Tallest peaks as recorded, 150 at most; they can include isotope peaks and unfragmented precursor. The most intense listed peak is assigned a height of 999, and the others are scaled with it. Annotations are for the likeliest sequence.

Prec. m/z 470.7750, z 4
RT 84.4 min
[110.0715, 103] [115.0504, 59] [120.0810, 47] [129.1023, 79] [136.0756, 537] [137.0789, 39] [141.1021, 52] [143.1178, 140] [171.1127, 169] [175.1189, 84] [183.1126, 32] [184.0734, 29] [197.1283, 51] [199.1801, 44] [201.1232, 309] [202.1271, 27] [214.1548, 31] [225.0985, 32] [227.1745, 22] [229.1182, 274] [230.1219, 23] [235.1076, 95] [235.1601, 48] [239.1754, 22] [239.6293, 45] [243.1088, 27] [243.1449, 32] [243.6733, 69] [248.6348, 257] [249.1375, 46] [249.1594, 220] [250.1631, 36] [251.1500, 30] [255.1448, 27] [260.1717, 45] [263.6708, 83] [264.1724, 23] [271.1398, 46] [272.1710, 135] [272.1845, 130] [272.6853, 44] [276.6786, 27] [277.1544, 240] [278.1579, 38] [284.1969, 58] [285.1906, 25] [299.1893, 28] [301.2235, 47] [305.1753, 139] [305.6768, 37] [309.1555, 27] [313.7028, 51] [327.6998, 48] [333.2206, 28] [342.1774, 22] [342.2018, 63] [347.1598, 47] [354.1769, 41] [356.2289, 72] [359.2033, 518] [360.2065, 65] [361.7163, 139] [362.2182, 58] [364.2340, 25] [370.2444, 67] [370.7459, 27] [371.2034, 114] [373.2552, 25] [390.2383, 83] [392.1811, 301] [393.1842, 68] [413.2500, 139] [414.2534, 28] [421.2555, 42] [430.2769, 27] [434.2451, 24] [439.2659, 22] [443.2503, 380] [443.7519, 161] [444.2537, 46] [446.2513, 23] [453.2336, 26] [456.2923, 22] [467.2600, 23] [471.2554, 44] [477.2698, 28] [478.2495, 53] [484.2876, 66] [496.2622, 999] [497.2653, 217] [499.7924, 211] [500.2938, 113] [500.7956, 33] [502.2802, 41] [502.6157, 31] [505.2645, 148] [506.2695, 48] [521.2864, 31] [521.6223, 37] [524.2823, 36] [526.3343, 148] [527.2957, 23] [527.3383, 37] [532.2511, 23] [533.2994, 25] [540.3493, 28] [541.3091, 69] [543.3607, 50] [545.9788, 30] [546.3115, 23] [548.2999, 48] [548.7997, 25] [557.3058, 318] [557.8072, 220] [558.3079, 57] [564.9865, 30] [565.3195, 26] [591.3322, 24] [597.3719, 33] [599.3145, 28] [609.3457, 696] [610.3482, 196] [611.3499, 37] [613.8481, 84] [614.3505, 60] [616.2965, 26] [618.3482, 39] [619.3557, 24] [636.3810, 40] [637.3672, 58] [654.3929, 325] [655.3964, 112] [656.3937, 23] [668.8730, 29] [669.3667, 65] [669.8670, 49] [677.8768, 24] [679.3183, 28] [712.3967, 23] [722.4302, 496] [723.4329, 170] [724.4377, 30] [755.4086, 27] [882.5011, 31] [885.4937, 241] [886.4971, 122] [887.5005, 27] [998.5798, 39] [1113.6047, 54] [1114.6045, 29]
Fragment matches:
175.12 y1+ +R
272.17 y2+ +P
359.20 y3+ +S
496.26 y4+ +H
248.63 y4++
609.35 y5+ +I
305.18 y5++
722.43 y6+ +L
361.72 y6++
885.49 y7+ +Y
443.25 y7++
998.58 y8+ +L
499.79 y8++
1113.60 y9+ +D
557.31 y9++
613.85 y10++ +I
677.88 y11++ +Q
171.11 b2+ +LG
284.20 b3+ +L
526.33 b4+ +K[+114.0429]
263.67 b4++
654.39 b5+ +Q
327.70 b5++
882.50 b7+ +ID
255.14 y2-NH3+
342.18 y3-NH3+
478.25 y4-H2O+
239.63 y4-H2O++
591.33 y5-H2O+
434.25 y7-H2O++
548.30 y9-H2O++
668.87 y11-H2O++
669.37 y11-NH3++
637.37 b5-NH3+
143.12 a2+
199.18 int. LI-CO
201.12 int. ID-CO
225.10 int. HS
227.17 int. LI
229.12 int. ID
249.16 int. LY-CO
251.15 int. IH
277.15 int. LY
342.20 int. IDL
356.23 int. LK[+114.0429]
364.23 int. LIH
371.20 int. K[+114.0429]Q
390.24 int. LYL
392.18 int. DLY
413.25 int. GLK[+114.0429]
484.29 int. LK[+114.0429]Q
505.26 int. IDLY
527.30 int. YLIH
541.31 int. GLK[+114.0429]Q
597.37 int. LK[+114.0429]QI
599.31 int. K[+114.0429]QID
110.07 immonium H
136.08 immonium Y
137.08 immonium Y M+1
202.13 int. ID-CO M+1
230.12 int. ID M+1
249.14 y4++ M+1
250.16 int. LY-CO M+1
264.17 b4++ M+1
278.16 int. LY M+1
305.68 y5++ M+1
360.21 y3+ M+1
362.22 y6++ M+1
393.18 int. DLY M+1
414.25 int. GLK[+114.0429] M+1
443.75 y7++ M+1
444.25 y7++ M+2
497.27 y4+ M+1
500.29 y8++ M+1
500.80 y8++ M+2
506.27 int. IDLY M+1
527.34 b4+ M+1
548.80 y9-H2O++ M+1
557.81 y9++ M+1
558.31 y9++ M+2
610.35 y5+ M+1
611.35 y5+ M+2
614.35 y10++ M+1
655.40 b5+ M+1
656.39 b5+ M+2
669.87 y11-NH3++ M+1
723.43 y6+ M+1
724.44 y6+ M+2
886.50 y7+ M+1
887.50 y7+ M+2
1114.60 y9+ M+1
Candidates, best first:
* LGLK[+114.0429]QIDLYLIHSPR	99%
Calculated mass: 1879.0680 Da | Mass error: +1.6 ppm | Organism: Phaffia rhodozyma | Observed mass: 1879.071 Da

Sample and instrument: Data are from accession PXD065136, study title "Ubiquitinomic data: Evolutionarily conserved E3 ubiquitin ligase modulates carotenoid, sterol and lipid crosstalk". Species: Phaffia rhodozyma. The sample: strain: CBS 6938; genotype: wild type; material: cells; time: 12 h culture; extract: K-ε-GG ubiquitin remnant peptide enrichment. Proteins were proteolysed with trypsin. Tandem mass spectra were obtained on Q Exactive HF-X by means of HCD fragmentation.